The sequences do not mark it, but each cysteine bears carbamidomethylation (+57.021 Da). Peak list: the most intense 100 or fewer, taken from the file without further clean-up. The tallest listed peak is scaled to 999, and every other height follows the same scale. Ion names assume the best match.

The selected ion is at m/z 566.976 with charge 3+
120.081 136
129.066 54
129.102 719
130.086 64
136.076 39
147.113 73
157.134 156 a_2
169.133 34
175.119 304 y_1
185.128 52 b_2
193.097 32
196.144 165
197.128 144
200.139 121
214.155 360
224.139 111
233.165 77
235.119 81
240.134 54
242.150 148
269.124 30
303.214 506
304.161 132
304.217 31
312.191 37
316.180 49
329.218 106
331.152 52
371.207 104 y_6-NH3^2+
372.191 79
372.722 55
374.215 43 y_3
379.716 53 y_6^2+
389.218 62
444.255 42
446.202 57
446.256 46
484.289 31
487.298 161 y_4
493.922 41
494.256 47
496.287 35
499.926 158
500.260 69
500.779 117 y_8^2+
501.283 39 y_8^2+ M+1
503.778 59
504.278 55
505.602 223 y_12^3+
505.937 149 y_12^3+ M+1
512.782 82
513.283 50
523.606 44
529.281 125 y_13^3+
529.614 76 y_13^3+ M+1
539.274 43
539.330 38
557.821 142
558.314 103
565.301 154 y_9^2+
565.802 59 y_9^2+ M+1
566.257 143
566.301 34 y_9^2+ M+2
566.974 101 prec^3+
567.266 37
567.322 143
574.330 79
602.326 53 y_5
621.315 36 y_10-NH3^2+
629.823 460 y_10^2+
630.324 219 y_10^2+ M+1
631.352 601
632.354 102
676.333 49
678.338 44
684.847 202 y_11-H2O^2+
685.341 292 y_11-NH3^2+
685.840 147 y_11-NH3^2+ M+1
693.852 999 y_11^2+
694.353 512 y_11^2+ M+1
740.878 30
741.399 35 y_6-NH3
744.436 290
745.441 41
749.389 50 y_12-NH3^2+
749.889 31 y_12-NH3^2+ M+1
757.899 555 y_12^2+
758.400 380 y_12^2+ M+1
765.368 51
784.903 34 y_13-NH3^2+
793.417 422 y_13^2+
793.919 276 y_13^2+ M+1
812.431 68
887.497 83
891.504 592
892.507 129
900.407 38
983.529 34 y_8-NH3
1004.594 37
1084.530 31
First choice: LAKQEELERDLAQR (prob. 0.99)
PTMs: none
Formula: C71H123N23O25
Calculated monoisotopic mass: 1697.9060 Da
Source protein: TRIO and F-actin-binding protein (TRIOBP, Q9H2D6)
Location: 1969-1982
Residues the ladder does not order: L7-E8, A12-Q13

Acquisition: Sample origin: Homo sapiens. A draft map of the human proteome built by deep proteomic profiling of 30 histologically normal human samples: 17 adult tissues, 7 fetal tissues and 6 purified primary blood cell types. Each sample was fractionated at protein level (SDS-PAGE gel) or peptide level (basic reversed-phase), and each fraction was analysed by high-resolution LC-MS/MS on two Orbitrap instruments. Conditions of this sample: clinical group: histologically normal; time: fetal; material: heart; extract: basic reversed-phase peptide fractionation; method: basic reversed-phase fractionation, LTQ Orbitrap Elite; fraction: 10. Enzymatic digestion was performed using trypsin. The fragmentation method was HCD.